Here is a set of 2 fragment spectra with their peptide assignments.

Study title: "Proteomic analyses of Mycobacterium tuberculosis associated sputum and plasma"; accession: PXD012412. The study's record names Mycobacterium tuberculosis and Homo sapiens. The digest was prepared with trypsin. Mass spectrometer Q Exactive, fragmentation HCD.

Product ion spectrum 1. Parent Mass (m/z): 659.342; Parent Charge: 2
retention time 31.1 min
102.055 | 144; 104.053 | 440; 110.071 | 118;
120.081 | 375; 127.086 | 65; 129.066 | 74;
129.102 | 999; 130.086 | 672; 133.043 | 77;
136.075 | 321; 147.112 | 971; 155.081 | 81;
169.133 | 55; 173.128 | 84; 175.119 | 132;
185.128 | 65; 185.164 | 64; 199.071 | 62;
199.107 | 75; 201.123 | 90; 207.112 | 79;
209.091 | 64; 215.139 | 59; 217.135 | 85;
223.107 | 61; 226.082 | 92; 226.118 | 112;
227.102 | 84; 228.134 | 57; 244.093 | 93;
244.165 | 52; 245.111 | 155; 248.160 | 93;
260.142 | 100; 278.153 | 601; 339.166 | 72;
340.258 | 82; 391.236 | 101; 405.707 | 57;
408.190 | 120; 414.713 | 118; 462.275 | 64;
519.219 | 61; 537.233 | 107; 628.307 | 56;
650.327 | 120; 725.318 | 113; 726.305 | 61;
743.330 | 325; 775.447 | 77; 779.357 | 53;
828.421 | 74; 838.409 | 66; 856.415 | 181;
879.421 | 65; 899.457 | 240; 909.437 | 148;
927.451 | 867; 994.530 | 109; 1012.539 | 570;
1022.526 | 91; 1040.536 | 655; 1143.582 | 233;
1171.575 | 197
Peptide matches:
1. ENLDRDIALMK, probability 0.98
Backbone bonds with an ion: 7 of 10
Taxon: Homo sapiens
Explained peaks:
129.10 y1-H2O
147.11 y1
927.45 b8
130.09 y1-NH3
1040.54 b9
278.15 y2
1012.54 a9
104.05 imm. M
743.33 b6
899.46 a8
1143.58 a10
1171.58 b10
856.42 b7
909.44 b8-H2O
102.06 a1
725.32 b6-H2O
391.24 y3
260.14 y2-H2O
244.09 b2
226.08 b2-H2O
1022.53 b9-H2O
828.42 a7
339.17 b3-H2O
838.41 b7-H2O
185.13 int IA
462.28 y4
726.31 b6-NH3
228.13 int NL
628.31 b5

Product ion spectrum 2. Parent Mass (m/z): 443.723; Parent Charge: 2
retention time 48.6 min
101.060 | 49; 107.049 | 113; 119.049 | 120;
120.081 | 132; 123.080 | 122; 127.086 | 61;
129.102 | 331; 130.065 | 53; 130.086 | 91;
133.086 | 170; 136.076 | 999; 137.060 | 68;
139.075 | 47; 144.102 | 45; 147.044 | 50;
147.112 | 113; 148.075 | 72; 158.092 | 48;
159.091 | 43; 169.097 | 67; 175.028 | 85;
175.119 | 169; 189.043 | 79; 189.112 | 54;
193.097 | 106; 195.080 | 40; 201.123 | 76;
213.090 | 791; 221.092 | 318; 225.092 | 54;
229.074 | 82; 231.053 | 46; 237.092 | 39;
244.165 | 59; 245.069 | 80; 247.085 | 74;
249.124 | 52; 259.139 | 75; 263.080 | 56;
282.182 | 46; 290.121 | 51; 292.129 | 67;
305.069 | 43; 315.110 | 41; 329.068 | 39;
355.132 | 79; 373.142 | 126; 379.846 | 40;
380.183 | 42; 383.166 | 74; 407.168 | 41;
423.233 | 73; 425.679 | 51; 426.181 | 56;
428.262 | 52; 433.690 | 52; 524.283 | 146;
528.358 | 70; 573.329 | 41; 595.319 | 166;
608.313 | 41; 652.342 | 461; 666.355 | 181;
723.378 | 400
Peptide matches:
1. YGAATFTR, probability 0.99
Backbone bonds with an ion: 6 of 7
Explained peaks:
136.08 imm. Y
723.38 y7
221.09 b2
666.36 y6
175.12 y1
595.32 y5
524.28 y4
120.08 imm. F
193.10 a2
259.14 y2-NH3
423.23 y3
292.13 b3
158.09 y1-NH3